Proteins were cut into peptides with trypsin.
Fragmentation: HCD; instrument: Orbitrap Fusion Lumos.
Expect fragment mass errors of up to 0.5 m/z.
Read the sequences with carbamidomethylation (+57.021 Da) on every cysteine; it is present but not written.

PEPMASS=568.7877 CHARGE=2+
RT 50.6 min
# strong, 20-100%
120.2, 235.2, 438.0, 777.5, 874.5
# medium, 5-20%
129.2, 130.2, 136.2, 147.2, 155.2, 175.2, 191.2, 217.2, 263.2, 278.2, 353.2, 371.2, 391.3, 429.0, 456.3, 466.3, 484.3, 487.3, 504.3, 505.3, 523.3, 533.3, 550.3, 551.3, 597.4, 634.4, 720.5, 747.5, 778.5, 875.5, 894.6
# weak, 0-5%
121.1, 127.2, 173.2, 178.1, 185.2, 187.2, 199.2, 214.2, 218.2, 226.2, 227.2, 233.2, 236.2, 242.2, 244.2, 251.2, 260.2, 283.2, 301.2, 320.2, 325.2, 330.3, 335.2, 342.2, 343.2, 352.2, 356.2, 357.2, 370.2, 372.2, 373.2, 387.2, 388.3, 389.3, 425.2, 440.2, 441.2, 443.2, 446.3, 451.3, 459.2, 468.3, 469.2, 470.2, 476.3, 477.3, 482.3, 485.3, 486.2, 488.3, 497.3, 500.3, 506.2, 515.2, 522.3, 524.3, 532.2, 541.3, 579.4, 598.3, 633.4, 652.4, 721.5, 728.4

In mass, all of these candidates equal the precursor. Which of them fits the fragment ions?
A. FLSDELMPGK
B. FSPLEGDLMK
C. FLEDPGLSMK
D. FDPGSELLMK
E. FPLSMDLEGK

FDPGSELLMK, candidate D. Matched b and y ions: 2 for A, 6 for B, 4 for C, 11 for D and 2 for E.

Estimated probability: 99%
Peak assignments: {"y1-H2O": 129.2, "y1": 147.2, "a2": 235.2, "y2-H2O": 260.2, "b2": 263.2, "y2": 278.2, "b3-H2O": 342.2, "y3": 391.3, "y8-H2O++": 429.0, "y8++": 438.0, "y4": 504.3, "y6": 720.5, "y6 isotope": 721.5, "b7-H2O": 728.4, "y7": 777.5, "y7 isotope": 778.5, "y8": 874.5, "y8 isotope": 875.5}